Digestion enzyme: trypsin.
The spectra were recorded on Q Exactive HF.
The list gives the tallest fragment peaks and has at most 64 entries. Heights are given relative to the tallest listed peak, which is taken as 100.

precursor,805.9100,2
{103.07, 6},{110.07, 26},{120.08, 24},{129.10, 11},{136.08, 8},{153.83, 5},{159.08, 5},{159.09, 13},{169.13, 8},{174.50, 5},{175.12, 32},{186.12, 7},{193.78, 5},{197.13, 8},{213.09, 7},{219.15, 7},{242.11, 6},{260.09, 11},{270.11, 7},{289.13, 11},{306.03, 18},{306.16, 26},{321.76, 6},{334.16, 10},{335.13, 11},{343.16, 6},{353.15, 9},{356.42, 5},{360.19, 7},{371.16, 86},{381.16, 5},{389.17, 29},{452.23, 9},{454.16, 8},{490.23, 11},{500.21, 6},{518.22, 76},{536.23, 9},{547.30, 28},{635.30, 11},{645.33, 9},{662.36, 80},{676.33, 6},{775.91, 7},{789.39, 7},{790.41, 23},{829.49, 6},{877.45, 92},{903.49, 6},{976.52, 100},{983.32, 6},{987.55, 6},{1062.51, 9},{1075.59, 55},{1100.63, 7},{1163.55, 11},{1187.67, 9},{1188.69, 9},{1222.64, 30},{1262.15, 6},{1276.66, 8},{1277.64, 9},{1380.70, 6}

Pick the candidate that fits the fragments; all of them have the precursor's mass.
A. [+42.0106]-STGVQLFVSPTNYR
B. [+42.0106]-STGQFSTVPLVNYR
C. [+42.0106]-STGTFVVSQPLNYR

The answer is C.

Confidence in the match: high
Explained peaks:
120.08 Imm-F
136.08 Imm-Y
159.08 internal TG
175.12 y1
213.09 b2-H2O
270.11 b3-H2O
371.16 b4-H2O
389.17 b4
452.23 y3
518.22 b5-H2O
536.23 b5
547.30 y4-H2O
635.30 b6
645.33 y5-NH3
662.36 y5
790.41 y6
877.45 y7
976.52 y8
1075.59 y9
1222.64 y10